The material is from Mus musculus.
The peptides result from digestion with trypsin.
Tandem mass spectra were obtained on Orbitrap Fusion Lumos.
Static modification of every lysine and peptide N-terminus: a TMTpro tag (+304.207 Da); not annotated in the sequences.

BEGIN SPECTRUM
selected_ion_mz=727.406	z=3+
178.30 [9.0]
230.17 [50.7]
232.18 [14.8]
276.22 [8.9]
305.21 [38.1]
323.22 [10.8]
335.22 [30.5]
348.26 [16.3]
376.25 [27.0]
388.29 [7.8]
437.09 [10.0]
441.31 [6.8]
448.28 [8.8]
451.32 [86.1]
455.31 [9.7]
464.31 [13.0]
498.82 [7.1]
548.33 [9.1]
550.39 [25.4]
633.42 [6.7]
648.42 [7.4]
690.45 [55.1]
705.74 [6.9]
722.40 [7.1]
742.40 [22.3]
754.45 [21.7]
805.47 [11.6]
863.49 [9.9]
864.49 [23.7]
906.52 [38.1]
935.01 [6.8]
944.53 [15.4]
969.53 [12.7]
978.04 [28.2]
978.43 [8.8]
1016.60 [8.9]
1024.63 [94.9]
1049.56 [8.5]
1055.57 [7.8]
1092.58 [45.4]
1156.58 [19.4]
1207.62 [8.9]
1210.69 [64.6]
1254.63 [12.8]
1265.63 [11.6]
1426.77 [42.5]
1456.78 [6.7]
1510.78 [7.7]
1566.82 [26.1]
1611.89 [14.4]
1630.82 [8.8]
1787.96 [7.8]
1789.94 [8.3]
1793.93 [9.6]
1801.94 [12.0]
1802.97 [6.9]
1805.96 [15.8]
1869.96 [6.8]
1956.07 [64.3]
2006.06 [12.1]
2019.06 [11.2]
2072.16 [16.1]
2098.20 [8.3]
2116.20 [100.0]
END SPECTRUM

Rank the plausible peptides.
  AKTN[Deamidated]ADTDGM[Oxidation]VK (0.99)

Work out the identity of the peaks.
cleaved tag at 305.21, a1 at 348.26, b1 at 376.25, y1 at 451.32, b3^2+ at 455.31, b5^2+ at 548.33, y2 at 550.39, y3-CH4SO at 633.42, y4-CH4SO at 690.45, b9^2+ at 742.40, y4 at 754.45, y5-CH4SO at 805.47, y6-CH4SO at 906.52, b4 at 1024.63, y8-CH4SO at 1092.58, y8 at 1156.58, b6 at 1210.69, b8 at 1426.77, b10-CH4SO at 1566.82, b10 at 1630.82

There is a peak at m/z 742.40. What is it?
Peak m/z 742.40 -> b9^2+: the first 9 residues (AKTNADTDG), charge 2+.

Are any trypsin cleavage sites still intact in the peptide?
Missed cleavages: 1; C-terminal to K2.

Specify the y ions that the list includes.
y1, y2, y4 and y8.